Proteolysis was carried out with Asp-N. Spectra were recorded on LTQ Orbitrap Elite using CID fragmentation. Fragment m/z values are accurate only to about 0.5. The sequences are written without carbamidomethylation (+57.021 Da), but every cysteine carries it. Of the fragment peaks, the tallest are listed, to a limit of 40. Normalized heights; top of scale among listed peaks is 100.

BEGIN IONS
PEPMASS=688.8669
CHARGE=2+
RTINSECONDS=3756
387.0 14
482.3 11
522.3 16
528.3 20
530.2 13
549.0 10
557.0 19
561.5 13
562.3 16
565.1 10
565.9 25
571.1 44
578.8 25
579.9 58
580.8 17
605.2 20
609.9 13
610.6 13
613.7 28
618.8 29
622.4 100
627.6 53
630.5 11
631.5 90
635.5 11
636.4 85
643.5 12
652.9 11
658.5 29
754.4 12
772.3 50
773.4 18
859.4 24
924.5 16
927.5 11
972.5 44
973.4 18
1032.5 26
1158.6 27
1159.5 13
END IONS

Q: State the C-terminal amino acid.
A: Serine [S].

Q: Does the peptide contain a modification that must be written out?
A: The answer is no.

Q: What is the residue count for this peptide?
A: 13 amino acid residues.

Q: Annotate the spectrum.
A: y6 605.2 | y10 1032.5 | y12++ +TK 631.5 | b5 530.2 | b7 +EL 772.3 | b8 +S 859.4 | b9 +I 972.5 | b11 +GE 1158.6 | b11++ 579.9 | b12++ +I 636.4 | y12-H2O++ 622.4 | b7-H2O 754.4 | b7 13C 773.4 | b9 13C 973.4 | b11 13C 1159.5

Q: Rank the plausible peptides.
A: DTKGKELSIGEIS
Estimated probability: 0.99
Could also be: none close

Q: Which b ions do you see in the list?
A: b5, b7, b8, b9, b11 and b12.

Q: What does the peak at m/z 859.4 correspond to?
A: m/z 859.4, ion b8, the first 8 residues (DTKGKELS), charge 1+.

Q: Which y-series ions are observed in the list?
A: y6, y10 and y12.